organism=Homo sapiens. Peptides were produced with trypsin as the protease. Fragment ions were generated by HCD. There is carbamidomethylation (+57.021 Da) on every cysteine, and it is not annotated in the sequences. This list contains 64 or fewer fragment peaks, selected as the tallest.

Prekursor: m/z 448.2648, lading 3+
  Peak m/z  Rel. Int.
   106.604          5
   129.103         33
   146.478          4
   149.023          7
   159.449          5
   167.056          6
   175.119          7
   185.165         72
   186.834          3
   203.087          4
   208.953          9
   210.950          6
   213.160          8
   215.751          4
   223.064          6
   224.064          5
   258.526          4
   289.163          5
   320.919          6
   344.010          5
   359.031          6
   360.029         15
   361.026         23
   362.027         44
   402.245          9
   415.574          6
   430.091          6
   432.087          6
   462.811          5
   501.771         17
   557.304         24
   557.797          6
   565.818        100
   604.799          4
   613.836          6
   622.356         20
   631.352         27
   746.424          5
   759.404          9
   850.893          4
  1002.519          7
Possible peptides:
1. VIKDKQTQLNR	99%
Mods: none; Calculated monoisotopic mass: 1341.7728 Da; Matched intensity: 56%; Bonds covered: 8 of 10; From protein: RNA-binding protein 10 (RBM10, P98175); Location: 333-343; Order taken from the database: D4-K5, T7-Q8
Annotation:
m/z 175.119: y1
m/z 289.163: y2
m/z 402.245: y3
m/z 631.352: y5
m/z 759.404: y6
m/z 1002.519: y8
m/z 501.771: y8++
m/z 565.818: y9++
m/z 622.356: y10++
m/z 213.160: b2
m/z 557.304: y9-NH3++
m/z 613.836: y10-NH3++
m/z 185.165: a2